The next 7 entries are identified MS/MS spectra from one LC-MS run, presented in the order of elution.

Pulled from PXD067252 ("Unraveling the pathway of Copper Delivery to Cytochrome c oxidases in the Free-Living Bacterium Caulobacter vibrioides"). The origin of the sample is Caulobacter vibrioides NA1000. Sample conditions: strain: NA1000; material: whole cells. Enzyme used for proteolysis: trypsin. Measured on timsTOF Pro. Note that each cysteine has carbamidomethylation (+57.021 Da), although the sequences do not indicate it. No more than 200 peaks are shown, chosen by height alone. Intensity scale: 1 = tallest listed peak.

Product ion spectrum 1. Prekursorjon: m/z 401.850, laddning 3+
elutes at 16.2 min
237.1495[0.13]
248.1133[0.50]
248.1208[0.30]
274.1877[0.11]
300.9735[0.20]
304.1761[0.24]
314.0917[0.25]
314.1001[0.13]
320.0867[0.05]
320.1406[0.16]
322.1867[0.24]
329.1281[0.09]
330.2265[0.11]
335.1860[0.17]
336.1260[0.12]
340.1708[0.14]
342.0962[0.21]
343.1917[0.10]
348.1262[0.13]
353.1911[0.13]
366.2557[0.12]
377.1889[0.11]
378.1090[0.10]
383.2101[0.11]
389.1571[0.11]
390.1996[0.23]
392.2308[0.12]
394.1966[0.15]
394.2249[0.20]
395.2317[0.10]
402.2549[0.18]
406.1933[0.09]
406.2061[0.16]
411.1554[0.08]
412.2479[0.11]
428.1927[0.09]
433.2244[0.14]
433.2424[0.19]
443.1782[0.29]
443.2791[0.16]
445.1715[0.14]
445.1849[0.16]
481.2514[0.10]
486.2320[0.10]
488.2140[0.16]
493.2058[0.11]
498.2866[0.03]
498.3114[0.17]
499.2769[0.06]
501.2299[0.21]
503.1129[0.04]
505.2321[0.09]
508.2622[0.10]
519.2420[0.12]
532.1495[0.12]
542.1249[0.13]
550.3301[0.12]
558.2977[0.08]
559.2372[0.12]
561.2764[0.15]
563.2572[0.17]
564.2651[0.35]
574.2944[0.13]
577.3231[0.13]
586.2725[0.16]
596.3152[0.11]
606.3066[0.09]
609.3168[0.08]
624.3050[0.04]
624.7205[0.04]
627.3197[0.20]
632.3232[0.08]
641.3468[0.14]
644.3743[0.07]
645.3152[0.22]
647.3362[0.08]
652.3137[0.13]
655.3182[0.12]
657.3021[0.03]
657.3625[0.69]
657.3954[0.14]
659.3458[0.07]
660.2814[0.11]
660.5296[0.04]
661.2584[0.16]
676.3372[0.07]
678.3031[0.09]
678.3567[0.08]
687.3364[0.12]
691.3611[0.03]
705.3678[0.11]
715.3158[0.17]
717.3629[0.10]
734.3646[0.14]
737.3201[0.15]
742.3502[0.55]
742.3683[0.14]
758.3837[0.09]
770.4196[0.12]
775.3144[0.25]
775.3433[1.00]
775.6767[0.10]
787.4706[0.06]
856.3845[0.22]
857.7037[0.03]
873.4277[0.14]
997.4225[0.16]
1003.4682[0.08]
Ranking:
1. AEFNDESHVR (probable, 90%)
Chemical formula: C50H74N16O19; Protein's organism: Caulobacter vibrioides
Matched peaks: y(2) (274.1877), y(3)-NH3 (394.2249), y(3)-NH3 13C (395.2317), b(4)-NH3 (445.1715), y(4)-NH3 (481.2514), y(4) (498.2866), y(5)-H2O (609.3168), y(5) (627.3197), y(6) (742.3502), y(7) (856.3845), y(8) (1003.4682)

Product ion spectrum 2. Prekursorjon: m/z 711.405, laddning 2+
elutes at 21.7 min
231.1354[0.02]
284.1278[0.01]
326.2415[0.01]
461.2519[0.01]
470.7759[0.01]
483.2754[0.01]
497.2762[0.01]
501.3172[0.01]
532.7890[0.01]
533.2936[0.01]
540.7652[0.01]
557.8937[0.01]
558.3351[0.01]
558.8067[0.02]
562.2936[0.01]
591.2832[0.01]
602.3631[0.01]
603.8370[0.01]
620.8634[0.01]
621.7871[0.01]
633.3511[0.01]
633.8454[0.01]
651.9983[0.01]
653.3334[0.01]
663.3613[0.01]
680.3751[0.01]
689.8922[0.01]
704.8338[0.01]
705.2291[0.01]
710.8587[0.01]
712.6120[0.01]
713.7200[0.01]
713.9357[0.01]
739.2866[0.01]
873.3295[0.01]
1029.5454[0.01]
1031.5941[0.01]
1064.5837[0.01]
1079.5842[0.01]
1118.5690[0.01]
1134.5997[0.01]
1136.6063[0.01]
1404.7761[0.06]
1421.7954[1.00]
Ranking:
1. RHVGQIETAAALR (probable, 90%)
Chemical formula: C60H104N22O18; Protein's organism: Caulobacter vibrioides
Matched peaks: b(8)++ (461.2519), y(5) (501.3172), b(11)-H2O++ (558.8067), y(6) (602.3631), y(12)++ (633.3511), b(11) (1134.5997), parent (1421.7954)

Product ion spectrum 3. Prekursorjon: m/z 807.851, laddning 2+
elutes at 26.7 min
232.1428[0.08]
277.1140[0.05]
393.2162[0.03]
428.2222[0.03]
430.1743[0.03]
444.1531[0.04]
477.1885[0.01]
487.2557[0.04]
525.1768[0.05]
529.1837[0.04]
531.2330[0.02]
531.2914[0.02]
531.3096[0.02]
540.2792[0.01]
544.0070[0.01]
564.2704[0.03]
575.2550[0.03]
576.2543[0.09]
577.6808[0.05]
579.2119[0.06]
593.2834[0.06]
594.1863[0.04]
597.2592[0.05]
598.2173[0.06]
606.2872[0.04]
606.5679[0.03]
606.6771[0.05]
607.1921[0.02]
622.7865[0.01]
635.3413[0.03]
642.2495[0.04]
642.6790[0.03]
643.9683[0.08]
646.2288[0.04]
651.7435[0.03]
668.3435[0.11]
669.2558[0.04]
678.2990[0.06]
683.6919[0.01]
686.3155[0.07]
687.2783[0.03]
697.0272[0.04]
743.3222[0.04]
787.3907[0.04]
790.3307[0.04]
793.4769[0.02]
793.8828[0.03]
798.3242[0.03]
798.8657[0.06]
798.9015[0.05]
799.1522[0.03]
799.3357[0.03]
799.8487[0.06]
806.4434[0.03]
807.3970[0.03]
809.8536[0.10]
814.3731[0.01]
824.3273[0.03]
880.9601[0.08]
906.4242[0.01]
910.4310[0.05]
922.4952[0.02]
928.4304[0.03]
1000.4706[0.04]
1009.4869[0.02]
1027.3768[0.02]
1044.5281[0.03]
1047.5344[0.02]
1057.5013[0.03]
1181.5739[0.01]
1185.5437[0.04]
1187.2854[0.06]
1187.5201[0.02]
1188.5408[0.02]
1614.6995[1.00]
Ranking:
1. ENWEGAEMHDVAAR (probable, 90%)
Chemical formula: C67H99N21O24S; Protein's organism: Caulobacter vibrioides
Matched peaks: b(3) (430.1743), y(5) (531.2914), y(11)++ (593.2834), b(5)-H2O (598.2173), y(6) (668.3435), b(6)-H2O (669.2558), y(12)++ (686.3155), b(6) (687.2783), y(13)++ (743.3222), b(7)-H2O (798.3242), parent-H2O++ (798.8657), parent-NH3++ (799.3357), y(8)-H2O (910.4310), y(8) (928.4304), y(11) (1185.5437), parent (1614.6995)

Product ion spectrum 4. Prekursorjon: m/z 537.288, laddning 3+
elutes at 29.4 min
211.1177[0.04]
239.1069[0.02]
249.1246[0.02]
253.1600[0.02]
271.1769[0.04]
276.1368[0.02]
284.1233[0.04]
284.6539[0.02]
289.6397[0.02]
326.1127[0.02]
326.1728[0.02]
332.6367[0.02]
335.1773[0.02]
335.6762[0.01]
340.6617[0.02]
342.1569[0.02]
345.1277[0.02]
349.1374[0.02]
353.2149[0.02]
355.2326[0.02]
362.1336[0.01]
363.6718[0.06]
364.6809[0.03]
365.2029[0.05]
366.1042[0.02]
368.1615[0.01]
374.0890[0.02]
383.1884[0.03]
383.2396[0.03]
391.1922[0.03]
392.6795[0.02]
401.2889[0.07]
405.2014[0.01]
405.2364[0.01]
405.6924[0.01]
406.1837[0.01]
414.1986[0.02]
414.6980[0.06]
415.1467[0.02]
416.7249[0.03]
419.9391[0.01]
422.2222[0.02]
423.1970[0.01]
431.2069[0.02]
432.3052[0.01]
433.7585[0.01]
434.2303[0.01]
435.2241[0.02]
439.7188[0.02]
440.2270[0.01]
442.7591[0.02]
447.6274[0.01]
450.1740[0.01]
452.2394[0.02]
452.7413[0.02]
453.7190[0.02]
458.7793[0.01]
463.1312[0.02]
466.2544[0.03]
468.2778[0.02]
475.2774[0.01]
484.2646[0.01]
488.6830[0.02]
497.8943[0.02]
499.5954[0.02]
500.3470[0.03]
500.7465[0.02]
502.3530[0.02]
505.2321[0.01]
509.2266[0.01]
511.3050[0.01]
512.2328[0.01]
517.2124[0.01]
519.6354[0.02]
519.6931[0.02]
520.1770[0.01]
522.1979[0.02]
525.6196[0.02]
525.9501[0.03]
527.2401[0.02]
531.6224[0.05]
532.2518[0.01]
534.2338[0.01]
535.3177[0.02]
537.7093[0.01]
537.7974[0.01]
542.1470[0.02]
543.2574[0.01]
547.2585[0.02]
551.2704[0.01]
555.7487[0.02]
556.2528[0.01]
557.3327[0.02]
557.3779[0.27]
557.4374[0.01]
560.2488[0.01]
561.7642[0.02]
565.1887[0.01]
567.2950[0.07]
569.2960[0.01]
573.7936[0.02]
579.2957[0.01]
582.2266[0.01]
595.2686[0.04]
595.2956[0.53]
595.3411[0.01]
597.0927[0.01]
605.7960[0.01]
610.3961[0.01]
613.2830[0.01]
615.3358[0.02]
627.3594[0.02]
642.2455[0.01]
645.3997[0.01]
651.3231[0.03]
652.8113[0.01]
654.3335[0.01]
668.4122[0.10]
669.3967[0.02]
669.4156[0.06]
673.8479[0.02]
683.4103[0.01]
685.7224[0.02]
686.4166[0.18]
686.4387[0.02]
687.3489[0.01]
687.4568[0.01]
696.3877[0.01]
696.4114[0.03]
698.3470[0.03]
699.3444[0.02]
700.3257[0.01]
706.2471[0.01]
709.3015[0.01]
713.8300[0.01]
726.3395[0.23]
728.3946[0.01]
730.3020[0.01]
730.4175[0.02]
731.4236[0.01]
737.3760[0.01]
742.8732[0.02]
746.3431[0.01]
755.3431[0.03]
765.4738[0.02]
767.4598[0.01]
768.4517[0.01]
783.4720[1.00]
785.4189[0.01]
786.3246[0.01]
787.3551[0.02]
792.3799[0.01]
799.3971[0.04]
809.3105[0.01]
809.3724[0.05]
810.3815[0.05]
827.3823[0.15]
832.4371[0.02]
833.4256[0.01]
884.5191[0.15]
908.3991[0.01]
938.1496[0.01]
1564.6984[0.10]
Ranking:
1. ARHTEMTPEGVLLR (secure, 99%)
Chemical formula: C68H116N22O21S; Protein's organism: Caulobacter vibrioides
Matched peaks: b(2)-NH3 (211.1177), y(2)-NH3 (271.1769), internal PEG (284.1233), b(5)-NH3++ (289.6397), b(6)++ (363.6718), b(3) (365.2029), y(7)-H2O++ (383.2396), y(3) (401.2889), b(7)++ (414.1986), y(8)-H2O++ (433.7585), y(8)++ (442.7591), b(8)-H2O++ (453.7190), b(4) (466.2544), y(4) (500.3470), b(9)++ (527.2401), parent-NH3+++ (531.6224), b(10)++ (555.7487), b(10)++ 13C (556.2528), y(5) (557.3779), b(5) (595.2956), b(12)-H2O++ (652.8113), y(6)-H2O (668.4122), y(6)-NH3 (669.3967), y(6)-H2O 13C (669.4156), y(6) (686.4166), b(6)-NH3 (709.3015), b(6) (726.3395), y(7)-H2O (765.4738), y(7) (783.4720), b(7)-H2O (809.3724), b(7)-H2O 13C (810.3815), b(7) (827.3823), y(8) (884.5191)

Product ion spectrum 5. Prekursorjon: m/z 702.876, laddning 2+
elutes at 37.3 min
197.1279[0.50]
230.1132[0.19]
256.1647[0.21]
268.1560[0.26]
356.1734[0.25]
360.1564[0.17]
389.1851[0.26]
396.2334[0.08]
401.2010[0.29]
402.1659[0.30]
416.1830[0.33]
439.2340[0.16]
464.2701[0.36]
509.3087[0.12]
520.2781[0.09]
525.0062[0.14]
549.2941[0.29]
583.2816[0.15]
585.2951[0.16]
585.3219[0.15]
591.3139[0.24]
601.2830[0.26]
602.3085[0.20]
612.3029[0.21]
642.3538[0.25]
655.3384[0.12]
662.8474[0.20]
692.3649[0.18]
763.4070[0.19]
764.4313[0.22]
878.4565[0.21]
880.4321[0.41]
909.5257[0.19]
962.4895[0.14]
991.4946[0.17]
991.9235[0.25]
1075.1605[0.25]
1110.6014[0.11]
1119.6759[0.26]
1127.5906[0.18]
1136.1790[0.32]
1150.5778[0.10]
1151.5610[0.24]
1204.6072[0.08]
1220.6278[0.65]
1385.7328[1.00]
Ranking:
1. AIAGTLDATALEMK (secure, 99%)
Chemical formula: C60H105N15O21S; Protein's organism: Caulobacter vibrioides
Matched peaks: internal AGT (230.1132), b(3) (256.1647), y(3)-H2O (389.1851), internal TLDA (401.2010), b(6)-H2O (509.3087), y(4) (520.2781), y(5) (591.3139), y(12)-NH3++ (602.3085), b(7) (642.3538), y(6) (692.3649), y(7) (763.4070), y(9) (991.4946), b(12) (1127.5906), y(12) (1220.6278)

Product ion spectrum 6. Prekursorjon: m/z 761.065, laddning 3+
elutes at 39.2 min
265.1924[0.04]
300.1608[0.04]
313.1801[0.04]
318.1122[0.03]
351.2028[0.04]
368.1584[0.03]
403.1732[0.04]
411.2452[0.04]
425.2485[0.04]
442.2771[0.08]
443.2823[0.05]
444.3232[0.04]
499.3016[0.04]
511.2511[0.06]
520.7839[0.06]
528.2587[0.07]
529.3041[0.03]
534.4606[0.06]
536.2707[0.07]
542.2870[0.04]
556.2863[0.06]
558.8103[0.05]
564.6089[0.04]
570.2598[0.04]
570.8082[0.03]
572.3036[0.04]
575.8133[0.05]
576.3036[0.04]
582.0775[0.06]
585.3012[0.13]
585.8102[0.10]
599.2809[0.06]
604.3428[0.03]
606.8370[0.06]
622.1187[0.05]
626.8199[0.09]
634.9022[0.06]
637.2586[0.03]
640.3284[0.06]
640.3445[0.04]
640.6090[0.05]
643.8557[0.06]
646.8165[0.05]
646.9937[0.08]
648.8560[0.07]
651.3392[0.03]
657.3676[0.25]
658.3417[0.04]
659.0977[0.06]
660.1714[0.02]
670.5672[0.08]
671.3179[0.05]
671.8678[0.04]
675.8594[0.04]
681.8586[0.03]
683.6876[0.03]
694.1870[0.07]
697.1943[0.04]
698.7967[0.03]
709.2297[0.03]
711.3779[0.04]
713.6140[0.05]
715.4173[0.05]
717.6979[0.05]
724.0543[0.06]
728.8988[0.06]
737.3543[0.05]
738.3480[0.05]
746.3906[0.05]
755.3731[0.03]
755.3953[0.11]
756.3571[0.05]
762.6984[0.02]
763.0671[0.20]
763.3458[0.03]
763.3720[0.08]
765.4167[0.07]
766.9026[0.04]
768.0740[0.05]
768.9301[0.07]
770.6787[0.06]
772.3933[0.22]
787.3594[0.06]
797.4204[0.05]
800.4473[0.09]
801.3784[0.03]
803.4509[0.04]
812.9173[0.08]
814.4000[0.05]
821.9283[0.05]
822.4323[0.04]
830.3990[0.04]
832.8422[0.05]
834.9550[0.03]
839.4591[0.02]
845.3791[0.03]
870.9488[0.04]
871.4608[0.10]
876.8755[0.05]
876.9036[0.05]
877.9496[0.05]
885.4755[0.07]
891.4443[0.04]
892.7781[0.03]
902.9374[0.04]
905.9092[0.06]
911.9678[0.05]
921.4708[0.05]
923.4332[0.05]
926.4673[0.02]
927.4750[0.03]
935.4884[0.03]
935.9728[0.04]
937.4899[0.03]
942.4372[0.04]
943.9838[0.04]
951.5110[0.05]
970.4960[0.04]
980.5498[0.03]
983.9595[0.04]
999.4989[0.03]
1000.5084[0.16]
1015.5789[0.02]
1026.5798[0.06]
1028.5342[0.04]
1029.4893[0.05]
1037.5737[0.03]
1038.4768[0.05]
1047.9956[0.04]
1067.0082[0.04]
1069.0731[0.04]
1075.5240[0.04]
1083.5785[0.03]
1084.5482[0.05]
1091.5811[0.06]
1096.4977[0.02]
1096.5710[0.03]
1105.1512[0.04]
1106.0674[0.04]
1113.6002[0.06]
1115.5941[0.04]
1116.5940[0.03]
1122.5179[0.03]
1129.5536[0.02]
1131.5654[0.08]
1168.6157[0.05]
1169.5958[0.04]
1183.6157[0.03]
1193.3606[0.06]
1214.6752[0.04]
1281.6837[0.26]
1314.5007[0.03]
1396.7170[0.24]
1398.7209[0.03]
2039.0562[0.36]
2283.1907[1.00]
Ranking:
1. IEGLEHFDKVIDIDQSPIGR (secure, 99%)
Chemical formula: C101H161N27O33; Protein's organism: Caulobacter vibrioides
Matched peaks: b(3) (300.1608), y(4)-NH3 (425.2485), y(4) (442.2771), internal HFDK (528.2587), y(5) (529.3041), b(5) (542.2870), y(11)++ (606.8370), y(6)-NH3 (640.3445), y(6) (657.3676), b(13)-H2O++ (746.3906), y(7)-NH3 (755.3731), b(13)++ (755.3953), y(7) (772.3933), b(14)++ (812.9173), y(8) (885.4755), b(8)-H2O (923.4332), y(16)-NH3++ (926.4673), y(9) (1000.5084), y(19)++ (1084.5482), y(10)-NH3 (1096.5710), y(10) (1113.6002), b(10) (1168.6157), b(11) (1281.6837), b(12) (1396.7170), y(18) (2039.0562)

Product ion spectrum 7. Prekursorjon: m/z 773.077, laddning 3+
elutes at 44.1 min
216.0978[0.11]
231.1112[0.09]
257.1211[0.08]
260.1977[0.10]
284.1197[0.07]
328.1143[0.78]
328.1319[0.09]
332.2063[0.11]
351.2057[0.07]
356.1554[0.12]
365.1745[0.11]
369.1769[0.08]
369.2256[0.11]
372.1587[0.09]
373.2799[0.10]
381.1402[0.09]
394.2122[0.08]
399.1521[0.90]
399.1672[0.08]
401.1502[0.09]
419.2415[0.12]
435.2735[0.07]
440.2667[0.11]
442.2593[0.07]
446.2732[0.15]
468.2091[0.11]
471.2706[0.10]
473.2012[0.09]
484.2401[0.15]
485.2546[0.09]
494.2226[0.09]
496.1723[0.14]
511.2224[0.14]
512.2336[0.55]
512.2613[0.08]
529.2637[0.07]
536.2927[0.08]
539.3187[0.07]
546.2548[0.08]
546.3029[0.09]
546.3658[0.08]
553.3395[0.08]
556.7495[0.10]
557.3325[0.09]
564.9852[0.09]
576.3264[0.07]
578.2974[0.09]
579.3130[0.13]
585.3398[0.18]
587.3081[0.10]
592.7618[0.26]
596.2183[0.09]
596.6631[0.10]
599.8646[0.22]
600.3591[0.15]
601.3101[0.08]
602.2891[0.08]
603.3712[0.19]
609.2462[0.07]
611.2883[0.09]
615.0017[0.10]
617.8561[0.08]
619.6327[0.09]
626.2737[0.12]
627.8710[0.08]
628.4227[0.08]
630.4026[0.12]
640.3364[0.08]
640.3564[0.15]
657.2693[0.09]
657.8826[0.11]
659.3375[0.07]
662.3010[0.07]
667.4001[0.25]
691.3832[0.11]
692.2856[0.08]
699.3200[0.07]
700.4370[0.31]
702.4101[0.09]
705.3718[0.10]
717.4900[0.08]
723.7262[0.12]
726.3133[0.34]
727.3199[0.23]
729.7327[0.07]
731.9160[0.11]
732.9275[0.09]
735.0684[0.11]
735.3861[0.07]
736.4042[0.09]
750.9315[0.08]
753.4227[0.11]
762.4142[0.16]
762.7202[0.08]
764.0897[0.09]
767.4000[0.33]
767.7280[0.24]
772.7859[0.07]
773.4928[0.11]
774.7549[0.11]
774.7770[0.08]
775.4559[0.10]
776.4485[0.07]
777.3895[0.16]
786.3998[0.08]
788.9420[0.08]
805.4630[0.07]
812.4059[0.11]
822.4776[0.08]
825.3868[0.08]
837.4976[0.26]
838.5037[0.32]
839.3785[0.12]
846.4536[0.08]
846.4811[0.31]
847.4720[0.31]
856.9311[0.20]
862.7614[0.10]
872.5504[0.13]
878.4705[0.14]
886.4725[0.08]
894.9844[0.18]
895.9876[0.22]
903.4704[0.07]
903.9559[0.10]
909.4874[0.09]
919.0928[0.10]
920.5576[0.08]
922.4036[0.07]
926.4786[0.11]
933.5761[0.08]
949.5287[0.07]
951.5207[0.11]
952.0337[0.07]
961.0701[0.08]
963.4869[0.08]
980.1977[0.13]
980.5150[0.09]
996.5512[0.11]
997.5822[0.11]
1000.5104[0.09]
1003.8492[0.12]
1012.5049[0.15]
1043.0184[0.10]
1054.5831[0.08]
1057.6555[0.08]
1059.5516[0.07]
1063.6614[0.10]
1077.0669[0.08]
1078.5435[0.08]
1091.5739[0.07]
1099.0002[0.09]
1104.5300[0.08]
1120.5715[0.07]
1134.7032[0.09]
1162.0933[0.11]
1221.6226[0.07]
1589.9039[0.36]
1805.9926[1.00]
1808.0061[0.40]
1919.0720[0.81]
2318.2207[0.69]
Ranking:
1. DPDALNTQEQAALLHAANALIK (secure, 99%)
Chemical formula: C100H165N29O34; Protein's organism: Caulobacter vibrioides
Matched peaks: y(2) (260.1977), b(3) (328.1143), y(3) (373.2799), b(4)-H2O (381.1402), b(4) (399.1521), internal ALLH (435.2735), internal NTQE (473.2012), a(5) (484.2401), b(5)-H2O (494.2226), b(5) (512.2336), y(12)++ (603.3712), b(6)-NH3 (609.2462), b(6) (626.2737), y(13)++ (667.4001), y(7) (700.4370), y(14)++ (731.9160), parent-NH3+++ (767.4000), parent-NH3+++ 13C (767.7280), y(8) (837.4976), y(16)++ (846.4811), y(17)-NH3++ (894.9844), y(18)-NH3++ (951.5207), y(10) (1063.6614), b(21)-H2O++ (1077.0669), y(11) (1134.7032), y(17) (1805.9926), y(18) (1919.0720)